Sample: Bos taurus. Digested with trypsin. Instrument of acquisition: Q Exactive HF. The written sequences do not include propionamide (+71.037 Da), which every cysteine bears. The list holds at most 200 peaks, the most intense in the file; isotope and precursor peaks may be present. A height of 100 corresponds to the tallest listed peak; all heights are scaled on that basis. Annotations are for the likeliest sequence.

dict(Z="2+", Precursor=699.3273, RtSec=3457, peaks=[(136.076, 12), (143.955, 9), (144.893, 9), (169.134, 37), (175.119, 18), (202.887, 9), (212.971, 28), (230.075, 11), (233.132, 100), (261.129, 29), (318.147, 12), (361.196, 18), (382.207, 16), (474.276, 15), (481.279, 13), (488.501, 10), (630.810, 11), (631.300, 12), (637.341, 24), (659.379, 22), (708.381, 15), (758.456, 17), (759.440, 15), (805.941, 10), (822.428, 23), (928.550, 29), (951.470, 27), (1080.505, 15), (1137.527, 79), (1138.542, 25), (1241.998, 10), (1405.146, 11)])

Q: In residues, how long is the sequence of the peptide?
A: 11 residues long.

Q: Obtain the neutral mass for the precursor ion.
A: Taking the proton mass 1.00728 off the m/z and then multiplying by 2 gives 1396.640 Da.

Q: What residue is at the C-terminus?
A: R, that is, arginine.

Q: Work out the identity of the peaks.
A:
136.076,Imm-Y
175.119,y1
233.132,a2
261.129,b2
318.147,b3
361.196,y2
474.276,y3
637.341,y4
708.381,y5
822.428,y6
951.470,y7
1080.505,y8
1137.527,y9

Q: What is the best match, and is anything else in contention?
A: M(+15.99)LGEENAYLWR (prob. 0.99)

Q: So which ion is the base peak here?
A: That's a2 at m/z 233.132, in other words the first 2 residues (ML), charge 1+, minus CO.

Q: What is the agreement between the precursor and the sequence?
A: Theory gives m/z 699.3295; the error is then -3.2 ppm.